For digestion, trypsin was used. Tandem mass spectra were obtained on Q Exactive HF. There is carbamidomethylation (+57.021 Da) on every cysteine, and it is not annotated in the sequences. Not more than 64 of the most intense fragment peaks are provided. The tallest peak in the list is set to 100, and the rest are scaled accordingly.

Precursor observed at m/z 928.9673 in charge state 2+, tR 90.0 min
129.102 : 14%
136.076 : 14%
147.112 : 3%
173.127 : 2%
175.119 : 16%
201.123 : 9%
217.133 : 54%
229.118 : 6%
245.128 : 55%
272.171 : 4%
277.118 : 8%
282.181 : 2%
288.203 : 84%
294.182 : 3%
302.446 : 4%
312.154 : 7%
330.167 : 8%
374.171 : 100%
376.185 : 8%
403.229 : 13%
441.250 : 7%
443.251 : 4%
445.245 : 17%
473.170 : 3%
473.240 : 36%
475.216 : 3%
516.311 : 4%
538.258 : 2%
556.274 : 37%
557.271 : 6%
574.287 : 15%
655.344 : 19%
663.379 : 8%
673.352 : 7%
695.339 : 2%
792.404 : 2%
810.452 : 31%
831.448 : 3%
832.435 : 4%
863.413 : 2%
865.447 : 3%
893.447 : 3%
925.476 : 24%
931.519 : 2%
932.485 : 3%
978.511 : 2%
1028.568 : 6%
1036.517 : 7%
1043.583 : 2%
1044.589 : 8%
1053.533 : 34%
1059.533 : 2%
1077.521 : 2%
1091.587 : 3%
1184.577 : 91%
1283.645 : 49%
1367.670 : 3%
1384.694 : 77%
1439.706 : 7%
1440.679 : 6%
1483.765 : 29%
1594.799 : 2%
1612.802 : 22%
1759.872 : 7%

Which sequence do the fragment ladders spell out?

At charge 2+, a precursor m/z of 928.9673 gives a neutral mass of 1855.920 Da.

We read the y series from the C-terminus, starting from water plus a proton (19.018):
y1 175.119: +156.101 = R
y2 288.203: +113.084 = L/I
y3 403.229: +115.026 = D
y4 516.311: +113.082 = L/I
y5 663.379: +147.068 = F
y6 810.452: +147.073 = F
y7 925.476: +115.024 = D
y8 1053.533: +128.057 = Q
y9 1184.577: +131.044 = M
y10 1283.645: +99.068 = V
y11 1384.694: +101.049 = T
y12 1483.765: +99.071 = V
y13 1612.802: +129.037 = E
y14 1759.872: +147.070 = F
Whole peptide (MH+) minus the last y ion: 97.06 = P

The b ions, taken from the N-terminus, build up from a proton (1.007):
b2 245.128: +244.121 = possibly F + P, or L/I + M
b3 374.171: +129.043 = E
b4 473.240: +99.069 = V
b5 574.287: +101.047 = T
b6 673.352: +99.065 = V

The peptide assignment is PFEVTVMQDFFIDLR, for which the calculated mass is 1855.918 Da. Telling L from I takes more than these masses.

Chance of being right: 99%
Annotated peaks:
| m/z | ion |
|---|---|
| 173.13 | VT-CO internal |
| 175.12 | y1 |
| 201.12 | VT internal |
| 217.13 | a2 |
| 229.12 | EV internal |
| 245.13 | b2 |
| 277.12 | FE internal |
| 288.20 | y2 |
| 312.15 | EVT-H2O internal |
| 330.17 | EVT internal |
| 374.17 | b3 |
| 376.19 | FEV internal |
| 403.23 | y3 |
| 445.25 | a4 |
| 473.24 | b4 |
| 516.31 | y4 |
| 556.27 | b5-H2O |
| 574.29 | b5 |
| 655.34 | b6-H2O |
| 663.38 | y5 |
| 673.35 | b6 |
| 810.45 | y6 |
| 925.48 | y7 |
| 1036.52 | y8-NH3 |
| 1053.53 | y8 |
| 1184.58 | y9 |
| 1283.65 | y10 |
| 1367.67 | y11-NH3 |
| 1384.69 | y11 |
| 1483.77 | y12 |
| 1594.80 | y13-H2O |
| 1612.80 | y13 |
| 1759.87 | y14 |